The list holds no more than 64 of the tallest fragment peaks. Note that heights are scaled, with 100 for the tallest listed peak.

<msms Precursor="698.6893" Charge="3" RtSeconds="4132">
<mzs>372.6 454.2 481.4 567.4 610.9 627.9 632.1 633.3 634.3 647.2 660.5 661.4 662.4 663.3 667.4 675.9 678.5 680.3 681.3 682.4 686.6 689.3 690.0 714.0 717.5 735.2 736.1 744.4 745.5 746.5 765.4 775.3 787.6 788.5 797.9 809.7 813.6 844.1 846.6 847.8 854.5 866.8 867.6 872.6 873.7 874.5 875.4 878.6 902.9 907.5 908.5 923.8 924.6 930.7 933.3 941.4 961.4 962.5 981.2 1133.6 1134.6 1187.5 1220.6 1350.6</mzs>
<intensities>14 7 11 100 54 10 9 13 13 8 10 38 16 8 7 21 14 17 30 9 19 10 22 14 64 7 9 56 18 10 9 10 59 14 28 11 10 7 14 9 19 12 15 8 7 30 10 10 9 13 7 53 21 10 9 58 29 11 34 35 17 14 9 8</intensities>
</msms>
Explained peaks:
y6: 744.4
y7 +Y: 907.5
y7 2+: 454.2
y9 +PE: 1133.6
y9 2+: 567.4
y10 +S: 1220.6
y10 2+: 610.9
y11 2+ +V: 660.5
y12 2+ +N: 717.5
y14 2+ +AI: 809.7
y16 2+ +LE: 930.7
b6: 661.4
b7 +N: 775.3
b8 +V: 874.5
b9 +S: 961.4
b9 2+: 481.4
b11 +PE: 1187.5
b12 +Y: 1350.6
b12 2+: 675.9
b15 2+ +PML: 846.6
b16 2+ +I: 902.9
b6 13C: 662.4
y6 13C: 745.5
b8 13C: 875.4
y7 13C: 908.5
b9 13C: 962.5
y9 13C: 1134.6
Peptide call: YALEAINVSPEYPMLIDR (99%)
Mods: none; Formula: C95H148N22O29S; Cleavages seen: 10 of 17; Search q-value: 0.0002; Residues the ladder does not order: Y1-A2, L3-E4, A5-I6, P10-E11, P13-L15, D17-R18

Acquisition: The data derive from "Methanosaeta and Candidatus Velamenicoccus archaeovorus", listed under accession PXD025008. Experimental condition: run type: fraction series; organism: Methanosaeta and Candidatus Velamenicoccus archaeovorus (enrichment culture); material: cells; medium: methanogenic medium with limonene as carbon source; extract: 10 000 S pellet (10kS cells); fraction: gel slice 02. Cleaved with trypsin. Instrument: LTQ Orbitrap Velos, CID. Fragment tolerance: 0.5 m/z.